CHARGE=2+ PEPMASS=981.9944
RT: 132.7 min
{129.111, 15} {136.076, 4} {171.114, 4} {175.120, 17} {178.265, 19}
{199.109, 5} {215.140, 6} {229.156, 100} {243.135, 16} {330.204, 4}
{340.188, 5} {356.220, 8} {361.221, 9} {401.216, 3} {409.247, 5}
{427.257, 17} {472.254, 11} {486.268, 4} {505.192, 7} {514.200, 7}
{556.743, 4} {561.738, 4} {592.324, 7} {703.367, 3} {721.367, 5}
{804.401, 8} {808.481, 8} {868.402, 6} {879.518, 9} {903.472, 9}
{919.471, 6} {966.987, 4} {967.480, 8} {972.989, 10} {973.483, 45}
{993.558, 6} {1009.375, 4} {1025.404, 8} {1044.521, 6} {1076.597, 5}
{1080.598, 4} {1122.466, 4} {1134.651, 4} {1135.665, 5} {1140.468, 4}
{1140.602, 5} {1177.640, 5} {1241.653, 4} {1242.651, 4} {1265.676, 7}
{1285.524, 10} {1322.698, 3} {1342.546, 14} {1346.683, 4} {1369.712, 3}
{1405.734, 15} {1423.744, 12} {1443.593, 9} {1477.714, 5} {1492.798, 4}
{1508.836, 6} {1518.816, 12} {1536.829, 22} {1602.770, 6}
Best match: RISEMGGLAEQMVAESVR, probable, 90%
Modified residues: none
Monoisotopic mass: 1961.9663 Da
Bond coverage: 5 of 17
Protein match: Phosphate-specific transport system accessory protein PhoU (phoU, Q2KCV4)
Protein's organism: Rhizobium etli
Neutral mass: 1961.974 Da
Peaks accounted for: y1 at 175.120 | y3 at 361.221 | y4-H2O at 472.254 | b4 at 486.268 | y8 at 919.471 | precursor-H2O++ at 972.989 | precursor-NH3++ at 973.483 | b10 at 1044.521 | y13 at 1346.683 | y14 at 1477.714 | b15 at 1602.770

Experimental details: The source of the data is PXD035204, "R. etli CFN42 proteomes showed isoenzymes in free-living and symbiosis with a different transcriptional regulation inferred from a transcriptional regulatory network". The specimen is from Rhizobium etli CFN 42. Sample details: strain: CFN42; material: bacteroids from root nodules; setting: symbiosis with Phaseolus vulgaris; time: 18 days post-inoculation. Digestion protease: trypsin. The peptide ions were fragmented by HCD; the mass spectrometer was LTQ.